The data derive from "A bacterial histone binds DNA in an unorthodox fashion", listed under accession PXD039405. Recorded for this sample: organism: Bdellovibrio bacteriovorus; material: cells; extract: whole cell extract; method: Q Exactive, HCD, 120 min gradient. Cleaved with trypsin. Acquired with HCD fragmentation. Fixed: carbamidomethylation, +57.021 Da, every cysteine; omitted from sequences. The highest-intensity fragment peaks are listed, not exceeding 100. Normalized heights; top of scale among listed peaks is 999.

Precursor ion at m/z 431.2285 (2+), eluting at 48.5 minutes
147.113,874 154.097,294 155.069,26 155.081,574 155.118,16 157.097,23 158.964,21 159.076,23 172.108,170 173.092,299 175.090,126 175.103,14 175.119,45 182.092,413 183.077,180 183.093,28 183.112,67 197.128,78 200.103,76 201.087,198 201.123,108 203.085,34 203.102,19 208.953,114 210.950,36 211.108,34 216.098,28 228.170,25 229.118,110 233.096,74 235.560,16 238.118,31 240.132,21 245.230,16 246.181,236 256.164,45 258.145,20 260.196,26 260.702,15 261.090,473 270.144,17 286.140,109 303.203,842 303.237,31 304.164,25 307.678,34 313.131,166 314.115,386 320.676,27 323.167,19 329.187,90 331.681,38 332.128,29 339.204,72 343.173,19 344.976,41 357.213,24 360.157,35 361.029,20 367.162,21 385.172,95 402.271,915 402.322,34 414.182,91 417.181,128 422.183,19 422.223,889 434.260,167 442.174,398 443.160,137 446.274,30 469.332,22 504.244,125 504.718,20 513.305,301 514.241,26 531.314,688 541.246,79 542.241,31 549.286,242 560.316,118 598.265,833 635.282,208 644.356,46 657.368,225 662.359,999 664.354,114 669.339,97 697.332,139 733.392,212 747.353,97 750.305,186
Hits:
  QAMEVGVK (prob. 99%)
Chemical formula: C36H64N10O12S; Calculated monoisotopic mass: 860.4426 Da; Error: -0.2 ppm; Backbone bonds with an ion: 7 of 7; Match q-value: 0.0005; From protein: Aconitate hydratase A (B9G79_05435, A0A1Z3N6I1); Position in protein: 379-386; Organism: Bdellovibrio bacteriovorus; Precursor neutral mass: 860.442 Da; Stretches of unproven order: none
Labelled peaks: 662.359 -> y6, 402.271 -> y4, 422.223 -> p-H2O++, 147.113 -> y1, 303.203 -> y3, 598.265 -> b6-H2O, 531.314 -> y5, 261.090 -> ME internal, 182.092 -> b2-H2O, 442.174 -> b4-H2O, 314.115 -> b3-NH3, 513.305 -> y5-H2O, 246.181 -> y2, 733.392 -> y7, 183.077 -> b2-NH3, 172.108 -> a2, 313.131 -> b3-H2O, 697.332 -> b7-H2O, 443.160 -> b4-NH3, 417.181 -> MEVG internal, 175.090 -> AM-CO internal, 229.118 -> EV internal, 286.140 -> EVG internal, 201.123 -> EV-CO internal, 541.246 -> b5-H2O, 200.103 -> b2, 233.096 -> ME-CO internal, 256.164 -> VGV internal, 331.681 -> y6++, 360.157 -> MEV internal, 211.108 -> EV-H2O internal, 203.085 -> AM internal, 332.128 -> AME internal, 183.093 -> b2-H2O iso1, 228.170 -> y2-H2O, 157.097 -> VG internal, 323.167 -> y6-NH3++